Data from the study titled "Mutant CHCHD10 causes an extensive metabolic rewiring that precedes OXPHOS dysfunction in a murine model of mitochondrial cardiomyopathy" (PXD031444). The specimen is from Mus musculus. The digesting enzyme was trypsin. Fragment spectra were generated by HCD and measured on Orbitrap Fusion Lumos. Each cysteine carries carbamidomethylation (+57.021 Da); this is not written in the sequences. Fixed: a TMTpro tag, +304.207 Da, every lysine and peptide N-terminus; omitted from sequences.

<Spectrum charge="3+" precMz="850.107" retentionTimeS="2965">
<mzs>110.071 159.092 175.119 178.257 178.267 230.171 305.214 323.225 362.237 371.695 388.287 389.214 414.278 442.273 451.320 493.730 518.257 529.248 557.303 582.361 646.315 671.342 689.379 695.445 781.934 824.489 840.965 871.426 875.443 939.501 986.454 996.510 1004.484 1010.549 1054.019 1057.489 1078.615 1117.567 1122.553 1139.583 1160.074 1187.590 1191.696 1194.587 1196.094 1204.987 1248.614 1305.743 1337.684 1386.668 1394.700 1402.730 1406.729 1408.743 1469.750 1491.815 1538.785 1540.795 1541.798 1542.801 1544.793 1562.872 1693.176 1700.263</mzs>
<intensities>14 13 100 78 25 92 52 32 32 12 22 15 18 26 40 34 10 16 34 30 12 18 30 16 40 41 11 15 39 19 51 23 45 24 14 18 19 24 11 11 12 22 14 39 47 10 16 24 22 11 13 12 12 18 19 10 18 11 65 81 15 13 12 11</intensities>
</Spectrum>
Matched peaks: [(175.119, "y1"), (305.214, "cleaved tag"), (986.454, "b6"), (781.934, "y10++"), (557.303, "b2"), (493.730, "b6++"), (442.273, "b1"), (1305.743, "y8"), (996.510, "y14++"), (1187.590, "b15++"), (1078.615, "y6"), (414.278, "a1"), (1057.489, "b7"), (671.342, "b3"), (529.248, "b7++"), (871.426, "b5"), (389.214, "y3"), (1191.696, "y7"), (1054.019, "y15++"), (110.071, "immonium H"), (159.092, "immonium W"), (1562.872, "y10"), (646.315, "y5"), (371.695, "b4++"), (518.257, "y4"), (1491.815, "y9")]
Assignment: HDNAEDAWNLKQEVDR, very high
Formula: C97[13C]14H172N28[15N]4O36
Calculated monoisotopic mass: 2547.2963 Da
Matched intensity: 37%
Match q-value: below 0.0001
Taxon: Mus musculus
Measured neutral mass: 2547.299 Da